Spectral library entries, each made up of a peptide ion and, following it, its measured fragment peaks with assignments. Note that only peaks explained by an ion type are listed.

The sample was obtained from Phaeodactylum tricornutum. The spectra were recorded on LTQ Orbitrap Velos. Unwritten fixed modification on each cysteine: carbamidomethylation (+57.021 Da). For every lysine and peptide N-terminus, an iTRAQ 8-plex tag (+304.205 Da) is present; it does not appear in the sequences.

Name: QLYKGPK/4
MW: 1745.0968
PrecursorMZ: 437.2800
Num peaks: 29
101.071 5 imm(Q)
127.087 11 internal GP-28
136.076 100 imm(Y)
155.081 5 internal GP
274.688 46 y2^2+
303.199 16 y3^2+
305.214 18 whole tag
405.274 3 a1
432.778 2 p-18^4+
433.029 2 p-18^4+ M+1
433.269 89 b1
451.316 48 y1
490.327 5 internal KG
518.355 9 a2
519.347 65 y4^2+
529.327 7 b2-17
546.353 85 b2
548.368 39 y2
571.361 28 b4^2+
587.381 2 y3-18
596.370 3 internal YK
599.872 16 b5^2+
600.879 22 y5^2+
605.390 43 y3
653.389 3 internal YKG
657.422 11 y6^2+
681.418 2 a3
709.414 8 b3
709.462 2 internal LYK
Confidence in the match: very strong

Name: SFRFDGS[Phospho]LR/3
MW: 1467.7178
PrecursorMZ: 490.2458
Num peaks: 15
112.087 1 imm(R-17)
158.092 2 y1-17
175.119 7 y1
288.203 5 y2
348.209 3 b3^2+
392.243 2 b1
414.246 6 y4-98
457.587 100 p-98^3+
479.258 5 b5^2+
507.768 2 b6^2+
529.272 3 y5-98
542.278 7 b7-98^2+
598.822 2 b8-98^2+
676.342 4 y6-98
678.383 2 b3-17
Confidence in the match: very strong

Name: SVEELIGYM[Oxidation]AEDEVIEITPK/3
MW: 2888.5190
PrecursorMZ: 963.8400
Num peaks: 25
136.075 24 imm(Y)
215.138 5 internal IT
243.134 11 internal EL
245.075 9 internal ED
316.112 6 internal AED
368.127 14 internal GYM[Oxidation]
392.242 4 b1
445.154 7 internal AEDE
451.313 17 y1
463.149 14 internal M[Oxidation]AED
548.367 98 y2
620.350 7 b3
649.414 43 y3
749.393 26 b4
750.407 6 b4 M+1
762.499 25 y4
862.478 54 b5
873.539 5 y5-18
891.542 33 y5
975.562 100 b6
1004.625 37 y6
1032.584 38 b7
1195.646 38 b8
1342.685 15 b9
1413.719 9 b10
Confidence in the match: very strong

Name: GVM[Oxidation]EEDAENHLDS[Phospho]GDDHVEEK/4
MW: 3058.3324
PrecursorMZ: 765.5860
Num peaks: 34
110.071 38 imm(H)
451.318 15 y1
461.297 12 b2
473.266 12 y5^2+
530.780 25 y6^2+
580.355 22 y2
588.926 8 y12^3+
616.805 15 y8^2+
617.314 5 y8^2+ M+1
700.299 8 y9^2+
708.823 17 y10-98^2+
709.395 56 y3
716.807 10 b10^2+
741.091 81 p-98^4+
741.344 100 p-98^4+ M+1
741.592 87 p-98^4+ M+2
749.586 44 p-64^4+
749.836 43 p-64^4+ M+1
751.294 10 b17^3+
761.077 9 p-18^4+
761.334 22 p-17^4+
761.583 23 p-17^4+ M+1
773.351 8 b11^2+
774.976 7 y17^3+
808.471 25 y4
827.326 10 b19^3+
865.391 11 b13-98^2+
951.410 9 b15-98^2+
981.453 16 b6
1000.403 7 b15^2+
1008.913 21 b16-98^2+
1057.912 8 b16^2+
1181.500 10 b8
1295.564 8 b9
Confidence in the match: very strong